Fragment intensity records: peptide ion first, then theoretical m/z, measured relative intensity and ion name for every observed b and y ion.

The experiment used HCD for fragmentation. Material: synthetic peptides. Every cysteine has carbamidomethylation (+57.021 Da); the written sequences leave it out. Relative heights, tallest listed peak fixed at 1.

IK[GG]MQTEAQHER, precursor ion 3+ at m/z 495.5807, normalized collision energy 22
175.12 [0.05] [y1],
221.11 [0.02] [y3++],
285.14 [0.04] [y4++],
304.16 [0.07] [y2],
320.66 [0.16] [y5++],
356.23 [0.13] [b2],
358.69 [0.03] [b5++],
385.18 [0.03] [y6++],
423.21 [0.06] [b6++],
435.71 [0.09] [y7++],
441.22 [0.20] [y3],
458.73 [0.06] [b7++],
487.27 [0.04] [b3],
499.74 [0.07] [y8++],
565.26 [1.00] [y9++],
569.28 [0.18] [y4],
591.29 [0.06] [b9++],
615.33 [0.05] [b4],
640.32 [0.25] [y5],
655.81 [0.03] [b10++],
686.33 [0.55] [y10++],
716.38 [0.10] [b5],
769.36 [0.06] [y6],
845.42 [0.10] [b6],
870.41 [0.06] [y7],
916.46 [0.06] [b7],
1044.51 [0.02] [b8]

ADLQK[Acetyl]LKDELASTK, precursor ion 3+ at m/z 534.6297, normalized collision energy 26
147.11 [0.02] [y1],
187.07 [0.14] [b2],
248.16 [0.02] [y2],
300.16 [0.03] [b3],
335.19 [0.03] [y3],
406.23 [0.05] [y4],
428.21 [0.01] [b4],
446.24 [0.08] [y8++],
477.77 [0.01] [b8++],
502.78 [0.08] [y9++],
519.31 [0.04] [y5],
542.29 [0.01] [b9++],
587.84 [0.36] [y10++],
598.32 [0.03] [b5],
648.36 [0.03] [y6],
651.87 [0.45] [y11++],
708.41 [1.00] [y12++],
711.40 [0.03] [b6],
763.38 [0.12] [y7],
765.92 [0.61] [y13++],
891.48 [0.02] [y8],
1004.56 [0.02] [y9],
1083.57 [0.01] [b9],
1174.67 [0.01] [y10]

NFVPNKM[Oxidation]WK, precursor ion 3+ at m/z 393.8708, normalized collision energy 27
147.11 [0.03] [y1],
262.12 [0.02] [b2],
333.19 [0.02] [y2],
361.19 [0.05] [b3],
361.69 [0.03] [y5++],
410.21 [1.00] [y6++],
459.75 [0.10] [y7++],
480.23 [0.03] [y3],
533.28 [0.01] [y8++],
608.32 [0.03] [y4],
722.37 [0.06] [y5],
819.42 [0.06] [y6]